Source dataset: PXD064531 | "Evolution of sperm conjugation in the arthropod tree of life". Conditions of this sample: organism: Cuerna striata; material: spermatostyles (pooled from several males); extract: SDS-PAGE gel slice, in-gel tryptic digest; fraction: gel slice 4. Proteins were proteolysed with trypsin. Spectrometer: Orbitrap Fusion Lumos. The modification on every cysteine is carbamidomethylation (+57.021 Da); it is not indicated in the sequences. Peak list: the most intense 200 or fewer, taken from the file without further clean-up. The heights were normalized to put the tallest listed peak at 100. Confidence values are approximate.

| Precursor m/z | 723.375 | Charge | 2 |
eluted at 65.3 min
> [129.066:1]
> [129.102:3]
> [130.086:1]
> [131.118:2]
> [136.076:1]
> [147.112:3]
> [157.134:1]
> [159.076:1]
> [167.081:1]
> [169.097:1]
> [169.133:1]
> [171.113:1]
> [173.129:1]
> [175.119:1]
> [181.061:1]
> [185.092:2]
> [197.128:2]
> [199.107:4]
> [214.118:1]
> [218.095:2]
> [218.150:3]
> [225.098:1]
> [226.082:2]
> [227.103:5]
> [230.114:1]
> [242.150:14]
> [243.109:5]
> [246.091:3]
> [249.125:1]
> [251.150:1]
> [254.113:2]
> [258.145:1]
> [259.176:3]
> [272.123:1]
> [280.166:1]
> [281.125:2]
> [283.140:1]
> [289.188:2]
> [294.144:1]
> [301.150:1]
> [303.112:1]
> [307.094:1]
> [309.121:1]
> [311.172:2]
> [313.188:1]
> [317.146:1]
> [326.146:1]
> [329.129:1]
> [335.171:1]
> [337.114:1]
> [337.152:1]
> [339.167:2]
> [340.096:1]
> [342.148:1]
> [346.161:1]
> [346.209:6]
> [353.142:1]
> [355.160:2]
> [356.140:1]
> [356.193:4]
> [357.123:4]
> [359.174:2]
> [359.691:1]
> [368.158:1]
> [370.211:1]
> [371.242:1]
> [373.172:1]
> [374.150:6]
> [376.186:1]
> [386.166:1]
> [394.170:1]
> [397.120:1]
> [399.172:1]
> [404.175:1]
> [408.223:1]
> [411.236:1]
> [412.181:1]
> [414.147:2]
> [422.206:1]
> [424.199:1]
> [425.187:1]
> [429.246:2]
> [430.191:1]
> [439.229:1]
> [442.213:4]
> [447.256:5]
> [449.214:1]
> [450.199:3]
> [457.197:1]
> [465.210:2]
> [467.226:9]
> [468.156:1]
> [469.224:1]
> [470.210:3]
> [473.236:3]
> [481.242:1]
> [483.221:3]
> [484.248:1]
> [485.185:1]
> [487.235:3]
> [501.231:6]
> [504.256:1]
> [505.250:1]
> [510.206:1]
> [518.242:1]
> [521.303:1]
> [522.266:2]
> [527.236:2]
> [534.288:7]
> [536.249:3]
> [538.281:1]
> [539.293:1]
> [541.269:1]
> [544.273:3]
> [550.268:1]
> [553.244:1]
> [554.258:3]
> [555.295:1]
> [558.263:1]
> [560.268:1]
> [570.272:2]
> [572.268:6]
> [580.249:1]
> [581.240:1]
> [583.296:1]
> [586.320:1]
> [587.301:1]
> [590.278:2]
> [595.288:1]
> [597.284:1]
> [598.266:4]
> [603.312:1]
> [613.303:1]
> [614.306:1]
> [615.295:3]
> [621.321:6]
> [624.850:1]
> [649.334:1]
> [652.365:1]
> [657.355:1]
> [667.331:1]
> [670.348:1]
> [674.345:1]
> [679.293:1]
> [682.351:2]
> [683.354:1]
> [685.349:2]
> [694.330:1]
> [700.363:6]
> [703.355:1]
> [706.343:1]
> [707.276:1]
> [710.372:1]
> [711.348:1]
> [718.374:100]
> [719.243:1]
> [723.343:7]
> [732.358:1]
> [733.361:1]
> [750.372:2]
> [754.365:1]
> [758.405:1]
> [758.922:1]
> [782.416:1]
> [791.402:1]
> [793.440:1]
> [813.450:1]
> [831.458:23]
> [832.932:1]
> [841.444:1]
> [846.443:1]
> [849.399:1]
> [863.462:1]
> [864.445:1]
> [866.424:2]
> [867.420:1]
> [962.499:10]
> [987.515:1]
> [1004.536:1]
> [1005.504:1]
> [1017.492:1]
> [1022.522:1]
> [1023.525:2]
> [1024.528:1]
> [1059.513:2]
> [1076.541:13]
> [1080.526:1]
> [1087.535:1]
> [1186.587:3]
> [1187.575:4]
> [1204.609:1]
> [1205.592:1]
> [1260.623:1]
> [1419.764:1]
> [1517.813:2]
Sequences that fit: {"GALQNMIPSSTGAAK": "very high, 99%"}
Elemental formula: C60H104N18O21S
Bond coverage: 13 of 14
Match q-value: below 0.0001
Observed mass: 1444.735 Da
Order not fixed by the main ion series: G1-A2
Assigned peaks:
147.112 y1
218.150 y2
289.188 y3
346.209 y4
447.256 y5
534.288 y6
621.321 y7
718.374 y8
359.691 y8^2
831.458 y9
962.499 y10
1076.541 y11
1204.609 y12
129.066 b2
242.150 b3
370.211 b4
484.248 b5
615.295 b6
129.102 y1-H2O
130.086 y1-NH3
429.246 y5-H2O
603.312 y7-H2O
700.363 y8-H2O
813.450 y9-H2O
473.236 y10-NH3^2
1059.513 y11-NH3
1186.587 y12-H2O
1187.575 y12-NH3
467.226 b5-NH3
597.284 b6-H2O
598.266 b6-NH3
710.372 b7-H2O
711.348 b7-NH3
587.301 a6
159.076 internal TG
167.081 internal PS-H2O
185.092 internal PS
218.095 internal NM-CO
230.114 internal TGA
243.109 internal QN
246.091 internal NM
254.113 internal PSS-H2O
272.123 internal PSS
301.150 internal TGAA
313.188 internal ALQ
317.146 internal STGA
356.193 internal LQN
359.174 internal NMI
373.172 internal PSST
374.150 internal QNM
430.191 internal PSSTG
487.235 internal LQNM
501.231 internal PSSTGA